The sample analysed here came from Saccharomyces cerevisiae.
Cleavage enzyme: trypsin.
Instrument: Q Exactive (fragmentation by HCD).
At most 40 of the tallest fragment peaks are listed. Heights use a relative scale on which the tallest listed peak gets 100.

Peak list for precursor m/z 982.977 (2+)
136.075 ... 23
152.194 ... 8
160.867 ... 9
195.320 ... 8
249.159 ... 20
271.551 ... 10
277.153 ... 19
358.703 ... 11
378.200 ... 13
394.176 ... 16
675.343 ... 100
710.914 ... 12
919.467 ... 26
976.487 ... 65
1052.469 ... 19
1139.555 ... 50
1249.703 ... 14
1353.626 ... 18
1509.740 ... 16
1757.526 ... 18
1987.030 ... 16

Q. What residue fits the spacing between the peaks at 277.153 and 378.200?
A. Gap of 101.047 observed, consistent with residue mass 101.048 for threonine (T).

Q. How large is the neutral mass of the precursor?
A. That works out to 1963.939 Da: (m/z − 1.00728) × 2.

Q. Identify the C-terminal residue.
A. K = lysine.

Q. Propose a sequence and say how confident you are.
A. {"YLTSFDVYGPFPALC[Carbamidomethyl]SK": 0.99}

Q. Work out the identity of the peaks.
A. y3+ +C[Carbamidomethyl]SK at 394.176, y6+ +PAL at 675.343, y8+ +PF at 919.467, y9+ +G at 976.487, y10+ +Y at 1139.555, y12+ +DV at 1353.626, b2+ +YL at 277.153, b3+ +T at 378.200, a2+ at 249.159, Y immonium at 136.075

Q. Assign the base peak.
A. m/z 675.343 is labelled y6+, which refers to the last 6 residues (PALCSK), charge 1+.

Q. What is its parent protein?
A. Rab proteins geranylgeranyltransferase component A (MRS6, P32864), residues 264 to 280.